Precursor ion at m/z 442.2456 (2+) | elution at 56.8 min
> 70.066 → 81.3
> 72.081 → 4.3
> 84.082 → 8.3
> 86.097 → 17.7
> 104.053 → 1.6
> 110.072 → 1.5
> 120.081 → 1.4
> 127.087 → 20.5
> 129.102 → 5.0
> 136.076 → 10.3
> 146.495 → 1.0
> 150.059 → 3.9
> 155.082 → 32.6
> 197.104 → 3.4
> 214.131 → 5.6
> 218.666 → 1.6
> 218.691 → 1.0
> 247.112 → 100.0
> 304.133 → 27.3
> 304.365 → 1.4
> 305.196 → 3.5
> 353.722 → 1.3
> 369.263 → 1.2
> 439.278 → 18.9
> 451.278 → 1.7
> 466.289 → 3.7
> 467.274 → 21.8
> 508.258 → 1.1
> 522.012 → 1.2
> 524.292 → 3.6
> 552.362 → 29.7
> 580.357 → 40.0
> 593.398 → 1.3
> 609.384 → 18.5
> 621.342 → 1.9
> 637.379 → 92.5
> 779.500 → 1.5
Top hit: GRGPVLGPM
Confidence: confident, 99%
Elemental formula: C38H66N12O10S | Theoretical neutral mass: 882.4746 Da | Precursor mass error: +2.4 ppm | Intensity explained: 91% | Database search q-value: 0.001 | Protein's organism: Homo sapiens | Neutral mass: 882.477 Da | Order not fixed by the main ion series: G1-R2, G3-V5
Fragment matches: 70.066 is Imm-P, 72.081 is Imm-V, 86.097 is Imm-L/I, 104.053 is Imm-M, 127.087 is internal GP-CO, 150.059 is y1, 155.082 is internal GP, 197.104 is b2-NH3, 214.131 is b2, 247.112 is y2, 304.133 is y3, 439.278 is a5, 467.274 is b5, 552.362 is a6, 580.357 is b6, 609.384 is a7, 637.379 is b7

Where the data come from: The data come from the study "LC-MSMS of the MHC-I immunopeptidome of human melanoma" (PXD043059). Biological source: Homo sapiens. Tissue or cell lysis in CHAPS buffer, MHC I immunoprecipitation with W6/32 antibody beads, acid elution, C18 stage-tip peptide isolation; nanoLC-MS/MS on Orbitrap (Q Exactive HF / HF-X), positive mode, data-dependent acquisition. Sample details: extract: MHC class I immunoprecipitated peptides. The peptides were analyzed without enzymatic digestion.